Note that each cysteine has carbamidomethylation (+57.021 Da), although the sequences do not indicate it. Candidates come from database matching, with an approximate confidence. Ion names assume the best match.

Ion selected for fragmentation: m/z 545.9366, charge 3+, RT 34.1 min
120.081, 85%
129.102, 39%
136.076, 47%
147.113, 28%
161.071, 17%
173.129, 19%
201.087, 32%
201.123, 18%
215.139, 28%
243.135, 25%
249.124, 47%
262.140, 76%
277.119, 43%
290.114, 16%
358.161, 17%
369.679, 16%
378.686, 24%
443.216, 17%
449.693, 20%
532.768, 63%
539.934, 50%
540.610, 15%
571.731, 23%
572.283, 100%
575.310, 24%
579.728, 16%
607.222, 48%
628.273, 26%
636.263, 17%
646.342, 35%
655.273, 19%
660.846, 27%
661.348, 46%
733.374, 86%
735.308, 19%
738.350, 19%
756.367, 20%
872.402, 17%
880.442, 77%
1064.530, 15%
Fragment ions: 147.113 = y1 +K; 575.310 = y5; 646.342 = y6 +A; 733.374 = y7 +S; 880.442 = y8 +F; 1064.530 = y10 +PS; 532.768 = y10 2+; 129.102 = y1-H2O; 201.123 = y2-NH3; 738.350 = b7-H2O; 369.679 = b7-H2O 2+; 539.934 = parent-H2O 3+; 201.087 = int AE; 358.161 = int EDI; 120.081 = immonium F
Peptide call: (ac)-SKDAQPSFSAEDIAK
Confidence in the match: 0.90
PTMs: acetylation on the N-terminus
Formula: C70H110N18O27
Calculated monoisotopic mass: 1634.7788 Da
Matched intensity: 44%
Bonds covered: 6 of 14
Measured neutral mass: 1634.788 Da
Residues the ladder does not order: S1-Q5, P6-S7, E11-A14

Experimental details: Sampled organism(s): Homo sapiens. How were the ions fragmented? By HCD.